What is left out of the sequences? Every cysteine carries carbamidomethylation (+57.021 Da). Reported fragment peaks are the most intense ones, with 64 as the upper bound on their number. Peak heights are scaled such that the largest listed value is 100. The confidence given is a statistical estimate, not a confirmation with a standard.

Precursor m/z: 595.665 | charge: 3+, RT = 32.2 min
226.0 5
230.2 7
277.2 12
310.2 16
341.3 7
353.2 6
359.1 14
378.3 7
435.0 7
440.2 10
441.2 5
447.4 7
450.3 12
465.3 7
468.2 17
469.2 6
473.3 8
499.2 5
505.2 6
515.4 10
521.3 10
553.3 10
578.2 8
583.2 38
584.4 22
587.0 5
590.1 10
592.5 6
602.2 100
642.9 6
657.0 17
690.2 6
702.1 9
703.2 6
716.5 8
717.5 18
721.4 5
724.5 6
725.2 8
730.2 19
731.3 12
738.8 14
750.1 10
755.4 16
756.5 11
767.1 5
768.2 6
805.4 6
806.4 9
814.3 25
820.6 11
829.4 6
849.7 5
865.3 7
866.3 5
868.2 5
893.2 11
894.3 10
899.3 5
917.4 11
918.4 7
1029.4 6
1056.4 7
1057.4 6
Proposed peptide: SAALRPFSSLSDLHRK
Posterior probability: 99%
PTMs: none | Chemical formula: C78H129N25O23 | Share of listed intensity explained: 19% | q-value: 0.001 | Protein: Uric acid degradation bifunctional protein PucL (pucL, O32141) | Residues: 33-48 | Order not fixed by the main ion series: L4-R5, P6-S9, S11-D12, H14-K16
Fragment assignments: y14++ = 814.3; y6 = 755.4; b9-H2O++ = 450.3; y4++ = 277.2; b9 = 917.4; y3 = 440.2; y4 = 553.3; b6-H2O = 578.2; b9 13C = 918.4; y6++ = 378.3; b3 = 230.2; b5 = 499.2; y15++ = 849.7

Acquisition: In terms of species, the sample is from Bacillus subtilis subsp. subtilis NCIB 3610 = ATCC 6051 = DSM 10. Sample conditions: strain: NCIB 3610; material: pellicle biofilm cells; time: 28 h. Proteins were proteolysed with trypsin. For these spectra the fragmentation method was HCD. Low-resolution MS/MS; allow 0.5 m/z on fragment masses.